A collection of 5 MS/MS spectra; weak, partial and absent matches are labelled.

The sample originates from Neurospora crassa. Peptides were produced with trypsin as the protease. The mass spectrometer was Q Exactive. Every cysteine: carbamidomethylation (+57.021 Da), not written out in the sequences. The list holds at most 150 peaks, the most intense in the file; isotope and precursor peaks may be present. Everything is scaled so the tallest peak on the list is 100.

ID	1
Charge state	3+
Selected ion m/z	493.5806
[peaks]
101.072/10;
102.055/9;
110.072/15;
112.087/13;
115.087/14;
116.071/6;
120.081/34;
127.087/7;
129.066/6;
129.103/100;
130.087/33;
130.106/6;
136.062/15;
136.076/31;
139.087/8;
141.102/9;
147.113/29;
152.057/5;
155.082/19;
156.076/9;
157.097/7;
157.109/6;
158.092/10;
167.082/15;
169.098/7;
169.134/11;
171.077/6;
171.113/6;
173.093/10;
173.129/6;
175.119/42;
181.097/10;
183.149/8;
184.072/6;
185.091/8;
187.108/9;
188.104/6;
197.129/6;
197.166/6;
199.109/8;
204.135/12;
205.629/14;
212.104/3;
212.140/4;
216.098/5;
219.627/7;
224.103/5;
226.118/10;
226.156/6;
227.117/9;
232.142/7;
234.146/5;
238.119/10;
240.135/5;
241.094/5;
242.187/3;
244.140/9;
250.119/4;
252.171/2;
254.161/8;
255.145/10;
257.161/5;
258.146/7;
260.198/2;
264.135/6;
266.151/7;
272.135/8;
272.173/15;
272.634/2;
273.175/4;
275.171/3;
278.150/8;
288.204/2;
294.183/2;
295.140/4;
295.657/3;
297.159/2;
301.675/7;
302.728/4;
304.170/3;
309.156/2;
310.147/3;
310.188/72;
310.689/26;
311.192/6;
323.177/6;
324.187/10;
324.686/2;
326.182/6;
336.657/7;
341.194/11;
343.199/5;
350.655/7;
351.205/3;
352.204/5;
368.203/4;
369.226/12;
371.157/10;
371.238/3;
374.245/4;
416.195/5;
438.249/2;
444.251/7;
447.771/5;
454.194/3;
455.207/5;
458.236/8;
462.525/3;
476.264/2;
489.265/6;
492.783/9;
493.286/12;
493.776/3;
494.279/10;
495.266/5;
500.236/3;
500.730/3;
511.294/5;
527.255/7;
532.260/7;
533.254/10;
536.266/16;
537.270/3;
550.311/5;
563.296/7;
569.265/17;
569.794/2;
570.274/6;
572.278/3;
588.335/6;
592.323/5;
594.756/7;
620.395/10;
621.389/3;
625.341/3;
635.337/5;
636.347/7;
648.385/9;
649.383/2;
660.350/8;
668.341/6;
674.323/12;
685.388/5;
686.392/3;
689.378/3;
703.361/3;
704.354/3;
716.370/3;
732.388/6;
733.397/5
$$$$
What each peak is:
101.072 immonium Q
120.081 immonium F
129.103 y1-18
130.087 y1-17
130.106 y1-18 13C
147.113 y1
155.082 b2-18
173.093 b2
226.118 b3-18
242.187 y2-18
260.198 y2
374.245 y3
489.265 y4
588.335 y5
703.361 y6
704.354 y12^2
Best candidate: ATAQWFADVDNIK [fairly confident]
Theoretical neutral mass: 1477.7201 Da | Precursor mass error: -0.1 ppm | Residues the ladder does not order: A3-A7

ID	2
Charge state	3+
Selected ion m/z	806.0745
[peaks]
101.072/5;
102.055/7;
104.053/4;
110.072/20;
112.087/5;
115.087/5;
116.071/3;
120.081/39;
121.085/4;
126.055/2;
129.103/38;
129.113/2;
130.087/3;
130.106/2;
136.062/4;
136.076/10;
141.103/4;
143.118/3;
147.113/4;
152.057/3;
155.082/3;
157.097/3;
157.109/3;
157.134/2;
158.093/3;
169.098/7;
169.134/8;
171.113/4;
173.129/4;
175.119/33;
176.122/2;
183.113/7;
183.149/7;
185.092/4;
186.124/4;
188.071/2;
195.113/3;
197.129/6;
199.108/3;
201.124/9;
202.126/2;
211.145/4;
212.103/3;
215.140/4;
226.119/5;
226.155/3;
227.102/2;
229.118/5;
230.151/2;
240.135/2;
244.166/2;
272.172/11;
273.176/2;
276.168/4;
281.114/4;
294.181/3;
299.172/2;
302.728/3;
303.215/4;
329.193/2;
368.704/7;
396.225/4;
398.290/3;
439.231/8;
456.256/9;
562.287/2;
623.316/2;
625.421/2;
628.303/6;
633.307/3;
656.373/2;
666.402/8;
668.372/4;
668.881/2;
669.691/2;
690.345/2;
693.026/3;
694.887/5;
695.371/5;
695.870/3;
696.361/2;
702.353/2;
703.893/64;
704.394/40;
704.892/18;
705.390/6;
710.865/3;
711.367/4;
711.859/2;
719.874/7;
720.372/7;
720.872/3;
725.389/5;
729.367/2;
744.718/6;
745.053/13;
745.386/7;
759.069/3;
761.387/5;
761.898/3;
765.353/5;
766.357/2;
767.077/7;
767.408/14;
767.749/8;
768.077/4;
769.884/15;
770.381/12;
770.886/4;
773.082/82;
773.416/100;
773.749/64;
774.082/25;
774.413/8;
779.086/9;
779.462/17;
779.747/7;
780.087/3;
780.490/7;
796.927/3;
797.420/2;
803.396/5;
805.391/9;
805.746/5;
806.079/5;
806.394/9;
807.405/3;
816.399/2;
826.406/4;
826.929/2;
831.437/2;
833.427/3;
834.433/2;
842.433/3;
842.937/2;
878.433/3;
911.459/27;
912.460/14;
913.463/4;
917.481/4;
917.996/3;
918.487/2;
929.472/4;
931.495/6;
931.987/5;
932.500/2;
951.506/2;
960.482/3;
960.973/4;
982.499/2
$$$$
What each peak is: none made
Best candidate: unknown

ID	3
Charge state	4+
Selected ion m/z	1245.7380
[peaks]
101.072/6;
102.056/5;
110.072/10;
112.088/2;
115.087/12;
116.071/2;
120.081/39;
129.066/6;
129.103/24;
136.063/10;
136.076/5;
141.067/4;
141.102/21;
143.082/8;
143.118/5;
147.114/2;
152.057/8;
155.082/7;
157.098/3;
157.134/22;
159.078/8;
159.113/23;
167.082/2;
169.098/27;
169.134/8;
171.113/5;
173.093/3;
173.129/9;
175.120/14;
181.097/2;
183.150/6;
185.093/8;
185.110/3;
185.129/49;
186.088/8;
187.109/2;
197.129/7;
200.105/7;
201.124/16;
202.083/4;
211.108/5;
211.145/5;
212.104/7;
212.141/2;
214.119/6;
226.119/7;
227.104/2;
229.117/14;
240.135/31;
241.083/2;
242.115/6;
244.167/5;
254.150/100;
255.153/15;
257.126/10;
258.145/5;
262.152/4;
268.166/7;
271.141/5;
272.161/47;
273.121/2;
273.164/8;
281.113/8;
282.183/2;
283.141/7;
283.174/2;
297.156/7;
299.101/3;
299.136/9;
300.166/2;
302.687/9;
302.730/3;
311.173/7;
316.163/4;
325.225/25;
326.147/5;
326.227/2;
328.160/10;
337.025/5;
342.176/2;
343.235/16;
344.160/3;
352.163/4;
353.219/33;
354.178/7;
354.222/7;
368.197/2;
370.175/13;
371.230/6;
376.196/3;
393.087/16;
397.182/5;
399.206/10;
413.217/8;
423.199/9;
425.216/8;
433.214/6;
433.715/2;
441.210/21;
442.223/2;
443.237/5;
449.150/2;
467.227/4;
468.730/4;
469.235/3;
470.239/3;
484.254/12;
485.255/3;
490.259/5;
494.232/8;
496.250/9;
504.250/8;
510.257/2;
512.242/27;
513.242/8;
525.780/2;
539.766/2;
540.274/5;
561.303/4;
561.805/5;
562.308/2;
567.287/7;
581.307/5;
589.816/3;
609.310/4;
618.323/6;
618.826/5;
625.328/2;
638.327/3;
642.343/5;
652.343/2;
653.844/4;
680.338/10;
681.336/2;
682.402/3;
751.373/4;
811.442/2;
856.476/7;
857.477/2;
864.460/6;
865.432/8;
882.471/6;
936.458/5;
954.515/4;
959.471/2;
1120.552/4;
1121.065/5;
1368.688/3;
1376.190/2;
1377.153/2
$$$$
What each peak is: none made
Best candidate: not identified

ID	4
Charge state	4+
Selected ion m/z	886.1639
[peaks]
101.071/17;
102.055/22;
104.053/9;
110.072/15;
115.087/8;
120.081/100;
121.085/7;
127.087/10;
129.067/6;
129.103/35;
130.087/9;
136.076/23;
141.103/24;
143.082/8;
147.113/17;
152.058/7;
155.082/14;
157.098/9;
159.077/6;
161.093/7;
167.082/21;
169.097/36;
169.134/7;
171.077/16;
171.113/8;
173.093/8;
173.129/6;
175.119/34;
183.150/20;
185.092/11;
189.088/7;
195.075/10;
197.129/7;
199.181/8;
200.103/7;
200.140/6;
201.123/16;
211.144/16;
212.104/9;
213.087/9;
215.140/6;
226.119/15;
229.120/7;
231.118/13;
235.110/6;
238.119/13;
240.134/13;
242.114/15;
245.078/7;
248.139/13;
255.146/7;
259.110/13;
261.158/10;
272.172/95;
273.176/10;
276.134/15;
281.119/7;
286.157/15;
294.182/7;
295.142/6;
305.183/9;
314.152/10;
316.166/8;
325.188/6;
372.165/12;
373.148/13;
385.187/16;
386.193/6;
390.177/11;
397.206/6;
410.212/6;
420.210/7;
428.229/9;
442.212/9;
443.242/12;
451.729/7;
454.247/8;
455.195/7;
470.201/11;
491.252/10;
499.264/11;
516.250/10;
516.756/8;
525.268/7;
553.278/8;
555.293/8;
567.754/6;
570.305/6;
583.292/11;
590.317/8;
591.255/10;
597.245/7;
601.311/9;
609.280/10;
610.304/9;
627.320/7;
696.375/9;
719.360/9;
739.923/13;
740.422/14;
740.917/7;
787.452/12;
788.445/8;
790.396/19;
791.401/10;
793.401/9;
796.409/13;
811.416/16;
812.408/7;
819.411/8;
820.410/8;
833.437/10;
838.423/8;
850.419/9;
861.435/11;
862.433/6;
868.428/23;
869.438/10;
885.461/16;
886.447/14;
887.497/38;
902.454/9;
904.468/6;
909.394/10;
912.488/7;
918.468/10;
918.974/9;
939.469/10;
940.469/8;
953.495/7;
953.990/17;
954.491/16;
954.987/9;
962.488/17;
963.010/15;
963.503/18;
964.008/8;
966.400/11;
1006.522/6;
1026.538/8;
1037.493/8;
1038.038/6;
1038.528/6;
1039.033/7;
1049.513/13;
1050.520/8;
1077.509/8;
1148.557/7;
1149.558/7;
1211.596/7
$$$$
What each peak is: none made
Best candidate: no peptide assigned

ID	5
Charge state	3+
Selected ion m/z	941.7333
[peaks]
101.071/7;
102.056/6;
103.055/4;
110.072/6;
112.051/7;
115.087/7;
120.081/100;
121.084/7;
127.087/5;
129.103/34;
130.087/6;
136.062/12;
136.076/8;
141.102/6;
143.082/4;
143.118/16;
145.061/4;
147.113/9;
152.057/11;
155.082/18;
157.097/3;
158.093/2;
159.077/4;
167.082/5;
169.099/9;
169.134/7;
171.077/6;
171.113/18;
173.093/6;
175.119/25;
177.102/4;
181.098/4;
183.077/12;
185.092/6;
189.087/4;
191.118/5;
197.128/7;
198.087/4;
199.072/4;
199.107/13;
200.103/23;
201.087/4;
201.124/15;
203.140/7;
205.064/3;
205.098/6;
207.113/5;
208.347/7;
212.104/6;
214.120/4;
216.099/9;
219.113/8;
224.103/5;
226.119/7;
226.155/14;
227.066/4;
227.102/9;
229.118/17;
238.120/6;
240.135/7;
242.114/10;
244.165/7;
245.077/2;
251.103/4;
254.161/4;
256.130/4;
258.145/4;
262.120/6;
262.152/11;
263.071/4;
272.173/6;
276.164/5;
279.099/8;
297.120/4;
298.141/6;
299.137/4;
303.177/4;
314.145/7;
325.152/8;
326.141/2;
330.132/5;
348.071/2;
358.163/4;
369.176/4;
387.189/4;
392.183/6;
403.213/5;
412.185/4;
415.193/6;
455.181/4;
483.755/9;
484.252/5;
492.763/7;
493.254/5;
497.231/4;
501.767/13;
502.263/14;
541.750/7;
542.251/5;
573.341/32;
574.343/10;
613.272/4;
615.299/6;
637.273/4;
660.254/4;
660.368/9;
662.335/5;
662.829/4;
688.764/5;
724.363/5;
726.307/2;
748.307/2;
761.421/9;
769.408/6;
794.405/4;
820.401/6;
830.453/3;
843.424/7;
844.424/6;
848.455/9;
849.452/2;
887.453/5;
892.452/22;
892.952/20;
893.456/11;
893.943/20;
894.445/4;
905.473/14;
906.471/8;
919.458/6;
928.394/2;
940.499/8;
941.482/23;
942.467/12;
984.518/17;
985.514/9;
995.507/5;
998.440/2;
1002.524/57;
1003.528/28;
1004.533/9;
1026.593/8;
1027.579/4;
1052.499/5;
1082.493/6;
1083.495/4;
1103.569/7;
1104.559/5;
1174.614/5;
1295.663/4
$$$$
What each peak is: none made
Best candidate: unassigned